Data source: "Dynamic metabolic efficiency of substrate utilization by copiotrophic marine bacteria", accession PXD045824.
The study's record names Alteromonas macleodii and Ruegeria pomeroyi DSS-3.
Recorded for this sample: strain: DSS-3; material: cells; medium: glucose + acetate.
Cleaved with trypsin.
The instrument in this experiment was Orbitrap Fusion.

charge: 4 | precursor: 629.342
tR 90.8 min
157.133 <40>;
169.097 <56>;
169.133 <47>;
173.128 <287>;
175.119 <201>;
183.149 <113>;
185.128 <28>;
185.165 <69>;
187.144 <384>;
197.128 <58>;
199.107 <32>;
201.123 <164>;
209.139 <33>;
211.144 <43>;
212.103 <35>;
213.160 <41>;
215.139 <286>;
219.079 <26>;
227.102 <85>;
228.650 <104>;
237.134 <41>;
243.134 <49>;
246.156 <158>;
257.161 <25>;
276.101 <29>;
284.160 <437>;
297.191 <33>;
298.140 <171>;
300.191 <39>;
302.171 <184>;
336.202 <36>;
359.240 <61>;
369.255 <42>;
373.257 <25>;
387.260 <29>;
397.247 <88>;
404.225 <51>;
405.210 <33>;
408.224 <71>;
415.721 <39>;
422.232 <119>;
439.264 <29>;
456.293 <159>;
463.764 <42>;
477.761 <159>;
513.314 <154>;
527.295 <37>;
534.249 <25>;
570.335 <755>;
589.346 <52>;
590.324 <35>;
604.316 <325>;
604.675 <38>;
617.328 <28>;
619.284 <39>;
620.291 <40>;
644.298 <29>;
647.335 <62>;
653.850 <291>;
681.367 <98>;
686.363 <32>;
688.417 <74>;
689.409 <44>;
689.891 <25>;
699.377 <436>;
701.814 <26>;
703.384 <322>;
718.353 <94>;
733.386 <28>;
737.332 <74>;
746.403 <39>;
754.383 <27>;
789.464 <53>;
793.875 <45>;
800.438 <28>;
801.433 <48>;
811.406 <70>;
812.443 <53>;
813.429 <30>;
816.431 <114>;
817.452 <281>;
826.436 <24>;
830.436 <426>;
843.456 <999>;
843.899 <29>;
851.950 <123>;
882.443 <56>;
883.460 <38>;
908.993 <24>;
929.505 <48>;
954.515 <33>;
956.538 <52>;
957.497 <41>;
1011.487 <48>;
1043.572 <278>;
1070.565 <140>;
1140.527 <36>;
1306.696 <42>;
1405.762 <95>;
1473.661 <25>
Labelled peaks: {"175.119": "y1 +R", "246.156": "y2 +A", "359.240": "y3 +I", "456.293": "y4 +P", "228.650": "y4^2+", "513.314": "y5 +G", "257.161": "y5^2+", "570.335": "y6 +G", "699.377": "y7 +E", "219.079": "b2 +MS", "276.101": "b3 +G", "619.284": "b7", "718.353": "b8 +V", "1070.565": "b12", "604.316": "b13^2+ +H", "1306.696": "b14 +V", "653.850": "b14^2+", "1405.762": "b15 +V", "703.384": "b15^2+", "816.431": "b17^2+ +PE", "851.950": "b18^2+ +A", "439.264": "y4-NH3", "681.367": "y7-H2O", "212.103": "int(GGP)", "298.140": "int(PEA)", "336.202": "int(HVV)", "589.346": "int(PAAIHV)"}
Possible identities:
* MSGASGKVPAAIHVVPEALEGGPIAR | 99%
Modifications: none
Formula: C110H184N32O33S
Monoisotopic mass: 2513.3424 Da
Matched intensity: 38%
Backbone bonds with an ion: 17 of 25
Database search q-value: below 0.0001
Protein match: Phosphogluconate dehydratase (edd, Q5LP20)
Protein positions: 512-537
Protein's organism: Ruegeria pomeroyi
Probably co-isolated: RADFITLHVPLTDQTR (3+), giving y3 404.225, y6 733.386, b7 817.452, y7 830.436, y8 929.505, b8 954.515